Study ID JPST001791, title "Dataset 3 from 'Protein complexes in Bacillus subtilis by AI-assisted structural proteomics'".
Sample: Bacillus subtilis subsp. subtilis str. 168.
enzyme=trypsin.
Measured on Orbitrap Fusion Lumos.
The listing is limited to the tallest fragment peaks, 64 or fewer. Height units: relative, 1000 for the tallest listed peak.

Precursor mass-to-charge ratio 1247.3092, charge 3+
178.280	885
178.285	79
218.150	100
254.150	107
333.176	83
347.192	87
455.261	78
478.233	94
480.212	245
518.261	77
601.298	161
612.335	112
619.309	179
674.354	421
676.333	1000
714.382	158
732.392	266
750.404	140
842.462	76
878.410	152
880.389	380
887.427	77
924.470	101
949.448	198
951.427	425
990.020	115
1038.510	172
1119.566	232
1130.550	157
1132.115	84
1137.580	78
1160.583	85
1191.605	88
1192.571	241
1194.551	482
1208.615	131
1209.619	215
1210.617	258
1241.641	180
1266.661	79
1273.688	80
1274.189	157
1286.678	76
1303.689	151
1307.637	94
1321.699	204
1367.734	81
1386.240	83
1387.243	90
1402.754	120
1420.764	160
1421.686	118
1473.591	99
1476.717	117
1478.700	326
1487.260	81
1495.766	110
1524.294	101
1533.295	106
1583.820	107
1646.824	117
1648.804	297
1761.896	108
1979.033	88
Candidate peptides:
* ASIYTTISNSVAIVTDGTAILGLGNIGSVAGM[+15.9949]PVM[+15.9949]EGK: fairly confident, 90%
Modifications: oxidation on M32 and oxidation on M35
Formula: C161H271N41O56S2
Calculated mass: 3738.9060 Da
Mass error: -0.1 ppm
Backbone bonds with an ion: 17 of 37
Source protein: NAD-dependent malic enzyme 1 (mleA, P54572)
Stretches of unproven order: A1-I7, S8-S10, T15-I20, G22-L23, G27-V29, G31-M32, P33-V34, E36-K38
Identified fragments:
b3-H2O+	254.150
y3+	333.176
y4+	480.212
b5-H2O+	518.261
y6-CH4SO+	612.335
b6-H2O+	619.309
y6+	676.333
b7-H2O+	732.392
b7+	750.404
y8+	880.389
y9-CH4SO+	887.427
y9+	951.427
b10+	1038.510
b11-H2O+	1119.566
y12-CH4SO+	1130.550
b11+	1137.580
y24++	1160.583
y12+	1194.551
b12+	1208.615
precursor-NH3+++	1241.641
y26++	1266.661
b13-H2O+	1303.689
y13+	1307.637
b13+	1321.699
b14-H2O+	1402.754
b14+	1420.764
y14+	1421.686
y15+	1478.700
y31-NH3++	1487.260
y31++	1495.766
y17+	1648.804
y18+	1761.896
b20+	1979.033